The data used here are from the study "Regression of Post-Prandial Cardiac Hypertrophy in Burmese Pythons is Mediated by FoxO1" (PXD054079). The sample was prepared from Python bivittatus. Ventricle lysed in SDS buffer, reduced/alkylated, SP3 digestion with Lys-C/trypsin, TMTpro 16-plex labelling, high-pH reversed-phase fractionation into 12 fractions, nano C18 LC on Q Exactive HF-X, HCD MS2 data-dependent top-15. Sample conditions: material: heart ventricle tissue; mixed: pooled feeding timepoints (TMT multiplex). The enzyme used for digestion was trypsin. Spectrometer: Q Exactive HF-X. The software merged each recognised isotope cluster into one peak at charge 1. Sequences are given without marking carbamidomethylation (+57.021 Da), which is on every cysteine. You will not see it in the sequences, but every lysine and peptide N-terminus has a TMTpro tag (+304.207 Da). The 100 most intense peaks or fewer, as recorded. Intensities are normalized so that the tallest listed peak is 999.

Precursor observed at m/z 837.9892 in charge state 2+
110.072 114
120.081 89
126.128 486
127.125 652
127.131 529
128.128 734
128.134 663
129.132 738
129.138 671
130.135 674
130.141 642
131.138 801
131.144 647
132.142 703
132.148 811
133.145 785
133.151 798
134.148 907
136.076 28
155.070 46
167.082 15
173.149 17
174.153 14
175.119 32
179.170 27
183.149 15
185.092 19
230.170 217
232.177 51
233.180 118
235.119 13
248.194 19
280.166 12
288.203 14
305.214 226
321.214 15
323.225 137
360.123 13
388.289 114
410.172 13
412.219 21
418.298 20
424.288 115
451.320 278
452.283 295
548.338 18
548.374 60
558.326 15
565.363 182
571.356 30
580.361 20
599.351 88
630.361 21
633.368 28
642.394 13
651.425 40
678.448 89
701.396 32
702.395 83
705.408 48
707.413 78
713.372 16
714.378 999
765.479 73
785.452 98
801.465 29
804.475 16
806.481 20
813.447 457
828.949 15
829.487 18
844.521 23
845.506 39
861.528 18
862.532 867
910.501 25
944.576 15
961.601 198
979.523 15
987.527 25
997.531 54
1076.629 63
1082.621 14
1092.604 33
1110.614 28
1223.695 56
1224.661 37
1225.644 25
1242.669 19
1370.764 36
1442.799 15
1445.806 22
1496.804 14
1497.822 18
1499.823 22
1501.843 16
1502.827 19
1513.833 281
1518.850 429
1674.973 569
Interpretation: FFDVPSLNK
Match confidence: 99%
Elemental formula: C67[13C]14H125N13[15N]4O20; Monoisotopic mass: 1673.9638 Da; Bonds covered: 8 of 8; Protein match: GDP-fucose protein O-fucosyltransferase 2 (POFUT2, A0A9F2R0H9); Position in protein: 112-120; Residues the ladder does not order: none
Peak assignments: imm F = 120.081; reporter = 126.128; reporter = 127.125; reporter = 127.131; reporter = 128.128; reporter = 128.134; reporter = 129.132; reporter = 129.138; reporter = 130.135; reporter = 130.141; reporter = 131.138; reporter = 131.144; reporter = 132.142; reporter = 132.148; reporter = 133.145; reporter = 133.151; reporter = 134.148; internal PS-H2O = 167.082; internal PS = 185.092; whole tag = 305.214; internal PSLN = 412.219; a1 = 424.288; y1 = 451.320; b1 = 452.283; y2-NH3 = 548.338; y2 = 565.363; a2 = 571.356; b2 = 599.351; y3 = 678.448; b3 = 714.378; y4 = 765.479; a4 = 785.452; b4 = 813.447; y5-H2O = 844.521; y5-NH3 = 845.506; y5 = 862.532; b5 = 910.501; y6-NH3 = 944.576; y6 = 961.601; b6-H2O = 979.523; b6 = 997.531; y7 = 1076.629; a7 = 1082.621; b7-H2O = 1092.604; b7 = 1110.614; y8 = 1223.695; b8 = 1224.661; parent = 1674.973